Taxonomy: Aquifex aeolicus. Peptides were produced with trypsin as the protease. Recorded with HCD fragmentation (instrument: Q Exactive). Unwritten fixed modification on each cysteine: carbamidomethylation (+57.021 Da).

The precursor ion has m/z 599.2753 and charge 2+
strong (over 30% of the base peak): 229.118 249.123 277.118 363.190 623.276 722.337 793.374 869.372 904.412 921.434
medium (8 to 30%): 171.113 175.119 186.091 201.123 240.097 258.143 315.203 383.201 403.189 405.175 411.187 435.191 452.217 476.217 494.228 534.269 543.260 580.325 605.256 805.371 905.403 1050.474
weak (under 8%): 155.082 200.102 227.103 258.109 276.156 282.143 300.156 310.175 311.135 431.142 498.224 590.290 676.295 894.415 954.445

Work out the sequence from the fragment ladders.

The precursor at m/z 599.2753 with charge 2+ has a neutral mass of 1196.536 Da.

y ladder, starting at 19.018 for water plus a proton, read from the C-terminus:
y2 276.156: +257.138 = a gap, perhaps E + K, or R + T
y3 363.190: +87.034 = S
y4 494.228: +131.038 = M
y5 623.276: +129.048 = E
y6 722.337: +99.061 = V
y7 793.374: +71.037 = A
y8 921.434: +128.060 = Q
y9 1050.474: +129.040 = E
Intact peptide (MH+) less the final y ion: 147.07 = F

b ions: N-terminus first, starting mass one proton (1.007):
b2 277.118: +276.111 = a gap, perhaps E + F
b3 405.175: +128.057 = Q
b4 476.217: +71.042 = A

Reading, N- to C-terminus: FEQAVEMS(257.138 Da) (unresolved stretches are given as masses).

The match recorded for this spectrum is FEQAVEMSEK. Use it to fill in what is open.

EK accounts for the 257.138 gap (calc. 257.138).
Its calculated mass is 1196.538 Da, and the precursor gives 1196.536.

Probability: 0.99
Peak assignments: 171.11 [internal AV]; 200.10 [internal QA]; 201.12 [internal VE-CO]; 229.12 [internal VE]; 240.10 [internal EQ-H2O]; 249.12 [a2]; 258.11 [internal EQ]; 258.14 [y2-H2O]; 276.16 [y2]; 277.12 [b2]; 282.14 [internal AVE-H2O]; 300.16 [internal AVE]; 363.19 [y3]; 405.18 [b3]; 452.22 [y8-H2O^2+]; 476.22 [b4]; 494.23 [y4]; 605.26 [y5-H2O]; 623.28 [y5]; 722.34 [y6]; 793.37 [y7]; 904.41 [y8-NH3]; 921.43 [y8]; 1050.47 [y9]